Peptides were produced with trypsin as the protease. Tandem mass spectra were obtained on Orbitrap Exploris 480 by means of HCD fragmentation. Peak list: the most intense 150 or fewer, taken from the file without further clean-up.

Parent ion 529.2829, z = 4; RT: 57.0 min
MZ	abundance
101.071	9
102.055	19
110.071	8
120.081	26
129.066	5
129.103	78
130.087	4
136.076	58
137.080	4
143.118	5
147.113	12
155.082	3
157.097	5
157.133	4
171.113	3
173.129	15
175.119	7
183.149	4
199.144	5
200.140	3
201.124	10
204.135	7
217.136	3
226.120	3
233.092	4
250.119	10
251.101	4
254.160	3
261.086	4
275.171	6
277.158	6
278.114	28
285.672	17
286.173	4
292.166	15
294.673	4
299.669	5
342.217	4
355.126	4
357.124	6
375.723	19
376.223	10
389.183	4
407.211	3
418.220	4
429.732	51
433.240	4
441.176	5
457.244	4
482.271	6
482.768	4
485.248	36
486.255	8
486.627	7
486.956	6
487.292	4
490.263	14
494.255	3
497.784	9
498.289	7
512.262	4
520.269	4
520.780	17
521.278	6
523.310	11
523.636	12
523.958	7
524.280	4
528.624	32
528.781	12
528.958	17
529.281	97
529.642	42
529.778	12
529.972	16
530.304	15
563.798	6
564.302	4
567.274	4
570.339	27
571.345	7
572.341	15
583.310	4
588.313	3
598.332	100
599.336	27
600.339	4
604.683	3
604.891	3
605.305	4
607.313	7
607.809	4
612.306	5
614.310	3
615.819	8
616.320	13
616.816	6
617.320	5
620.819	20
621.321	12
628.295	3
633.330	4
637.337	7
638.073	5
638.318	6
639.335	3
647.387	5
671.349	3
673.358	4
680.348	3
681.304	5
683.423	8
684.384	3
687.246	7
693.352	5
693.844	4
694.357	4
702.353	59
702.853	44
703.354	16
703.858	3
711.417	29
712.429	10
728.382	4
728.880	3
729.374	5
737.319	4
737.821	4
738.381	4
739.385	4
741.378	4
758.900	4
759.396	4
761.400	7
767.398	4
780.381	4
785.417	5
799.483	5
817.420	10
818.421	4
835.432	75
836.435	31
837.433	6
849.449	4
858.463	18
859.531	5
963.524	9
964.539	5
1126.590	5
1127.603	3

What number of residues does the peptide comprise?
The peptide is 19 residues long.

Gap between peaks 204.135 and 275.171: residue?
Gap: 71.036 | Match: alanine (A) | Residue mass: 71.037

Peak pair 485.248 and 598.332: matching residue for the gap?
gap=113.084; residue=leucine or isoleucine (L/I); residue mass=113.084

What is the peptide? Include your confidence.
VRDNLIYNYKPTFGGTAGK
Conf.: 99%
Other candidates: none in contention

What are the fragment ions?
AG-CO internal = 101.07, b2-NH3++ = 120.08, AG internal = 129.07, y1-H2O = 129.10, y1-NH3 = 130.09, imm Y = 136.08, imm Y 13C = 137.08, y1 = 147.11, y2 = 204.14, YN-CO internal = 250.12, y3 = 275.17, YN internal = 278.11, YK internal = 292.17, b5++ = 299.67, y9++ = 418.22, y5 = 433.24, YNY internal = 441.18, y10++ = 482.27, y10++ 13C = 482.77, b4 = 485.25, b4 13C = 486.26, y6 = 490.26, p++++ = 529.28, y11++ = 563.80, y11++ 13C = 564.30, a5 = 570.34, a5 13C = 571.35, b5 = 598.33, b5 13C = 599.34, b5 13C2 = 600.34, y12-NH3++ = 612.31, y12++ = 620.82, y12++ 13C = 621.32, y7 = 637.34, a6 = 683.42, y13-H2O++ = 693.35, y13-NH3++ = 693.84, y13++ = 702.35, y13++ 13C = 702.85, y13++ 13C2 = 703.35, y13++ 13C3 = 703.86, b6 = 711.42, y8 = 738.38, y14++ = 758.90, y14++ 13C = 759.40, y9-H2O = 817.42, y9-H2O 13C = 818.42, y9 = 835.43, y9 13C = 836.44, y9 13C2 = 837.43, y10 = 963.52, y11 = 1126.59, y11 13C = 1127.60

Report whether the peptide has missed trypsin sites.
The chain stayed uncut after R2, which makes 1.

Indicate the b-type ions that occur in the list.
b4, b5 and b6.